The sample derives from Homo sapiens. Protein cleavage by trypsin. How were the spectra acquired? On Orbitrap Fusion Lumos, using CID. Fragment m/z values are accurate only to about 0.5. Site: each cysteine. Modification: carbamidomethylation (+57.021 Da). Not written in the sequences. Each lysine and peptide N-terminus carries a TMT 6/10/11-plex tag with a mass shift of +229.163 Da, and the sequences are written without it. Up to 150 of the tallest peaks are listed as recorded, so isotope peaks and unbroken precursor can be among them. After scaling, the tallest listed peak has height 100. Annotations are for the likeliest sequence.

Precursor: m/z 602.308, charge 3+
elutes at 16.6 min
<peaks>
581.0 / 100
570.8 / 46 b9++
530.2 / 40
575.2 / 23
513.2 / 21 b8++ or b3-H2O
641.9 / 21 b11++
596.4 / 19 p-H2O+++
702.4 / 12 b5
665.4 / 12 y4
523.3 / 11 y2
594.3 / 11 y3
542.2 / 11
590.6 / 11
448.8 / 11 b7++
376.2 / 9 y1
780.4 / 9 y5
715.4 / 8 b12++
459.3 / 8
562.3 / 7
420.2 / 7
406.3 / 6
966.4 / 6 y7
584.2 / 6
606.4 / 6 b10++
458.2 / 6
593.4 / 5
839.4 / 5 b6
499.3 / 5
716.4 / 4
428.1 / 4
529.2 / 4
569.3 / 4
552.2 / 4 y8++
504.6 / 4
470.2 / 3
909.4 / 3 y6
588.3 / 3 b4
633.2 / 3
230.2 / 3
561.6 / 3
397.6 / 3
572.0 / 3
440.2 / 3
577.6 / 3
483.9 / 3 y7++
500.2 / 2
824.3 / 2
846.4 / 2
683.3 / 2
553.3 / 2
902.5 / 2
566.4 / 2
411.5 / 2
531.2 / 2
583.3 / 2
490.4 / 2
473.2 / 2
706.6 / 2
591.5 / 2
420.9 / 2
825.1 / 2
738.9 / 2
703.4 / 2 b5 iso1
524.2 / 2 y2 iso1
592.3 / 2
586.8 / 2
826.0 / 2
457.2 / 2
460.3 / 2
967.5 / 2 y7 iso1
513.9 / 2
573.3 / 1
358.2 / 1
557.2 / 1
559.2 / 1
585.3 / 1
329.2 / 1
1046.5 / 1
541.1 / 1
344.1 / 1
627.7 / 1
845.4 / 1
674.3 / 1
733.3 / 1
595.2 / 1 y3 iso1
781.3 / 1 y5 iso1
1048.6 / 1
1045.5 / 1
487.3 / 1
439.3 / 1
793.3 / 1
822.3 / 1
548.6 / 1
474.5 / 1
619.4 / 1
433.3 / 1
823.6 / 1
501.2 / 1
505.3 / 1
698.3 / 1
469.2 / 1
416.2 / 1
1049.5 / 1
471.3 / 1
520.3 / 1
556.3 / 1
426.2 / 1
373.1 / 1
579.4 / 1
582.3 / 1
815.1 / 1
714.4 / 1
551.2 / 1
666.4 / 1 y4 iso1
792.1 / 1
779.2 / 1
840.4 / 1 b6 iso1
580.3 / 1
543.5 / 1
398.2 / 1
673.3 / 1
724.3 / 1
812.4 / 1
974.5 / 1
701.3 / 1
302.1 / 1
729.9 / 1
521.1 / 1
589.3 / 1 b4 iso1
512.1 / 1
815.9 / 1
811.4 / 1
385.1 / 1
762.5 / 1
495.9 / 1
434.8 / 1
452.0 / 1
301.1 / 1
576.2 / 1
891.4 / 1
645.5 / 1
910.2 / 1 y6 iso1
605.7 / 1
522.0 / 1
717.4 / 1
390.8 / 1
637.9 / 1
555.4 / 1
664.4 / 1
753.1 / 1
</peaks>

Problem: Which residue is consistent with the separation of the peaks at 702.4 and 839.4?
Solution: The difference is 137.0, which corresponds to histidine (H), residue mass 137.1.

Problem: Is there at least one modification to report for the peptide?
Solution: Yes, the peptide carries oxidation on M12.

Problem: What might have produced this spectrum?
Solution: VMAGNHGEDAAM[+15.9949]K [99%]

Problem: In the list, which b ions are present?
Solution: b4, b5, b6, b7, b9, b10, b11 and b12.